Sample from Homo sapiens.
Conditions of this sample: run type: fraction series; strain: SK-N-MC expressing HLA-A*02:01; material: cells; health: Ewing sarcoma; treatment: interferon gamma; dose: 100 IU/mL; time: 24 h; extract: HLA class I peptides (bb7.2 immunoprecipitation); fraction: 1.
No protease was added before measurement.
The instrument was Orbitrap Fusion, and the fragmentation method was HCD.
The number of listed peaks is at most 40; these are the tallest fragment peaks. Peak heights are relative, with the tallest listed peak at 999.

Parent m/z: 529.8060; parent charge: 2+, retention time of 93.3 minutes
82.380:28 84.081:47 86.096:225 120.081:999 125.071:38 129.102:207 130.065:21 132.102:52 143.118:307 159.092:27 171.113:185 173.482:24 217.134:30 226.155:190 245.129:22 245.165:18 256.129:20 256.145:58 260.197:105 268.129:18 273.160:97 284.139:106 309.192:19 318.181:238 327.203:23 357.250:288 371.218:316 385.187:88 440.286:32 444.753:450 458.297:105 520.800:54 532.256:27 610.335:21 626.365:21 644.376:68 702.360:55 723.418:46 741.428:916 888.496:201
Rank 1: GLFPWTPKL
Match probability: 0.99
PTMs: none | Chemical formula: C54H79N11O11 | Organism: Homo sapiens | Order not shown by the fragments: G1-L2
Peak annotations: 120.081 -> immonium F; 741.428 -> y6; 444.753 -> y7^2+; 371.218 -> y6^2+; 143.118 -> a2; 357.250 -> y3; 318.181 -> b3; 86.096 -> immonium L/I; 888.496 -> y7; 226.155 -> PK internal; 171.113 -> b2; 284.139 -> PW internal; 458.297 -> y4; 260.197 -> y2; 385.187 -> PWT internal; 644.376 -> y5; 256.145 -> PW-CO internal; 702.360 -> b6; 520.800 -> prec-H2O^2+; 132.102 -> y1; 84.081 -> immonium K-NH3; 723.418 -> y6-H2O; 440.286 -> y4-H2O; 217.134 -> FP-CO internal; 532.256 -> FPWT internal; 159.092 -> immonium W; 327.203 -> TPK internal; 245.129 -> FP internal; 626.365 -> y5-H2O; 610.335 -> PWTPK internal; 309.192 -> TPK-H2O internal